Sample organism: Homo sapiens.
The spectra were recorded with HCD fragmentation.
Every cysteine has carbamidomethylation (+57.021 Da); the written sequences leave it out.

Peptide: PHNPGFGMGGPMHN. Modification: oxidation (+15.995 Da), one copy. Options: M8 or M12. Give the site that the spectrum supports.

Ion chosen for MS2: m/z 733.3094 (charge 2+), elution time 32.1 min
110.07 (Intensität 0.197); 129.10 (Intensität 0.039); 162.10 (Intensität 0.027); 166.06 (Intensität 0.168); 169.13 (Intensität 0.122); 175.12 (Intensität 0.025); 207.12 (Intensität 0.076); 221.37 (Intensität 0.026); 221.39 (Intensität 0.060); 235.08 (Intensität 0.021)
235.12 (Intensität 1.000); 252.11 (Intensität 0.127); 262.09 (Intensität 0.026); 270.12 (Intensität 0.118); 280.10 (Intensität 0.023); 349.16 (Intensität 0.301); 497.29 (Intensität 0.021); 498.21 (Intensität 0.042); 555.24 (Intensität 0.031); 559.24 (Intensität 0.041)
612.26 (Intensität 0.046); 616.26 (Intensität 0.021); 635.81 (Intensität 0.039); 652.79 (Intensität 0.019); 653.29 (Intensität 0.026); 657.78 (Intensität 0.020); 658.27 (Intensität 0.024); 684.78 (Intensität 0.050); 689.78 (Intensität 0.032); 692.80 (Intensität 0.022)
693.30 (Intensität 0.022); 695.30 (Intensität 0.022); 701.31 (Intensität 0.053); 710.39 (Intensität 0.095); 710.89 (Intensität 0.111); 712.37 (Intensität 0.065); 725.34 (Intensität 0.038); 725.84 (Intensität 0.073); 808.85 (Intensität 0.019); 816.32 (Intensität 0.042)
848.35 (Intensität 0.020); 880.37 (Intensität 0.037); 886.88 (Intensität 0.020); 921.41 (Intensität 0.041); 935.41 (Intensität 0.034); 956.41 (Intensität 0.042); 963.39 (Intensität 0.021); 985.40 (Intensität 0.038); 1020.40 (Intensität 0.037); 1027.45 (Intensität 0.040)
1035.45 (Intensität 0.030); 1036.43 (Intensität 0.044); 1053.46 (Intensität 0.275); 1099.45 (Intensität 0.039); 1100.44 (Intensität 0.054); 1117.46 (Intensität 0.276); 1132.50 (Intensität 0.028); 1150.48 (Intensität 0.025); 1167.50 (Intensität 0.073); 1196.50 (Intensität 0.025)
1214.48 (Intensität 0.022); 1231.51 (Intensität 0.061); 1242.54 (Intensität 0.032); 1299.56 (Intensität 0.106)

With the modification at M8, the peptide reads PHNPGFGM(ox)GGPMHN. M8 accounts for y4 at 498.21, y5 at 555.24 and y6 at 612.26, which M12 cannot do.

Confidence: very high, 99%
Assigned peaks:
  270.12 y2
  498.21 y4
  555.24 y5
  612.26 y6
  816.32 y8
  963.39 y9
  1020.40 y10
  1117.46 y11
  559.24 y11++
  1231.51 y12
  616.26 y12++
  684.78 y13++
  235.12 b2
  349.16 b3
  1196.50 b12
  252.11 y2-H2O
  695.30 y7-CH4SO
  956.41 y10-CH4SO
  1053.46 y11-CH4SO
  1100.44 y11-NH3
  1167.50 y12-CH4SO
  1214.48 y12-NH3
  652.79 y13-CH4SO++
  1132.50 b12-CH4SO
  207.12 a2
  701.31 precursor-CH4SO++
  110.07 immonium H
  653.29 y13-CH4SO++ isotope